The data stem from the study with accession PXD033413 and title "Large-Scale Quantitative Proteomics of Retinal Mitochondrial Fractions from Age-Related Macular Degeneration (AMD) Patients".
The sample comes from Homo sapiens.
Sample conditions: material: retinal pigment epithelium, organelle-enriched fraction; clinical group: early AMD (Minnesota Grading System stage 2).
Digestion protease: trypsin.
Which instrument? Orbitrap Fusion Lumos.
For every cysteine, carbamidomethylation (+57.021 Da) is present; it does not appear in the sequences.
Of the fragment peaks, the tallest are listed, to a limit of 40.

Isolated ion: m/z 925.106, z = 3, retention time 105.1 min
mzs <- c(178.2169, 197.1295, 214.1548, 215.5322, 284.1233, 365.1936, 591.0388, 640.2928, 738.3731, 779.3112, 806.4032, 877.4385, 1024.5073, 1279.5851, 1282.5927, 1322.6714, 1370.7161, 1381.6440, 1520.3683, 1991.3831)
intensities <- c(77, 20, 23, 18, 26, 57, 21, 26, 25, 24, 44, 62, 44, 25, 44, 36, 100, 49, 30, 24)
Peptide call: QLCAEHGISPEGIVEEFATEGTDRK
Assignment confidence: highly likely, 90%
Modified residues: only the fixed ones
Molecular formula: C117H185N33O43S
Theoretical neutral mass: 2772.3025 Da
Matched intensity: 47%
Measured neutral mass: 2772.296 Da
Peak assignments: y7 (806.4032), y8 (877.4385), y9 (1024.5073), y11 (1282.5927), y12 (1381.6440), b12 (1279.5851), b12 2+ (640.2928), b7-NH3 (779.3112), a2 (214.1548), internal PEG (284.1233)